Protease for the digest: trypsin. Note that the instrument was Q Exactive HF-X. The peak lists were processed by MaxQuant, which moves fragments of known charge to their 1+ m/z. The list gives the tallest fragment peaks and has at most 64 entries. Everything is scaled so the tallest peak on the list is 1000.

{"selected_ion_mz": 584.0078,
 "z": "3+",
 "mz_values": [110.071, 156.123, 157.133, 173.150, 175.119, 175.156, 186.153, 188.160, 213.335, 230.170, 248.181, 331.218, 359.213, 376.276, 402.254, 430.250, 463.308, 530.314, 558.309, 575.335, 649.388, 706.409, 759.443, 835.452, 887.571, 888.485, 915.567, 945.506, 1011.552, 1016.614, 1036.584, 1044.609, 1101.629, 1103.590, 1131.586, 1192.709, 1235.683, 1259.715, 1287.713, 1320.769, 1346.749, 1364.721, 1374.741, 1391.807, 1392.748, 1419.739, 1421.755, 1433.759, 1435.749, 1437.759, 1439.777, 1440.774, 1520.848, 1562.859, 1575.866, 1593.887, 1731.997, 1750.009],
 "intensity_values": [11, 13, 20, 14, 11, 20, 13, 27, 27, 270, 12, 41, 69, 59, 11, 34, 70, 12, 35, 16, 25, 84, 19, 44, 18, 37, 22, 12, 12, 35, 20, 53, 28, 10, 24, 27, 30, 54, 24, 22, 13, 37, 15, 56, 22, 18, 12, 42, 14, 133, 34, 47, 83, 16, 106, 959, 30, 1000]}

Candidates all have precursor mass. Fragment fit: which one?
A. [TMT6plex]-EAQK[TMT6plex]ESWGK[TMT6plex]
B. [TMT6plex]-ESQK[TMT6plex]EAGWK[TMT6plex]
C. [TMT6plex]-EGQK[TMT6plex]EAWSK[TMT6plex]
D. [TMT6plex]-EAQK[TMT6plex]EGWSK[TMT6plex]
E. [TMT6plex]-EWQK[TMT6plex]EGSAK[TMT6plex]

D = [TMT6plex]-EAQK[TMT6plex]EGWSK[TMT6plex]. b and y ions matched in the spectrum: 12 for A, 4 for B, 8 for C, 16 for D and 4 for E.

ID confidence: 99%
Explained peaks:
| m/z | ion |
|---|---|
| 230.170 | whole tag |
| 331.218 | a1 |
| 359.213 | b1 |
| 376.276 | y1 |
| 402.254 | a2 |
| 430.250 | b2 |
| 463.308 | y2 |
| 530.314 | a3 |
| 558.309 | b3 |
| 649.388 | y3 |
| 706.409 | y4 |
| 835.452 | y5 |
| 887.571 | a4 |
| 915.567 | b4 |
| 1016.614 | a5 |
| 1044.609 | b5 |
| 1101.629 | b6 |
| 1192.709 | y6 |
| 1259.715 | a7 |
| 1287.713 | b7 |
| 1320.769 | y7 |
| 1346.749 | a8 |
| 1374.741 | b8 |
| 1391.807 | y8 |
| 1750.009 | p |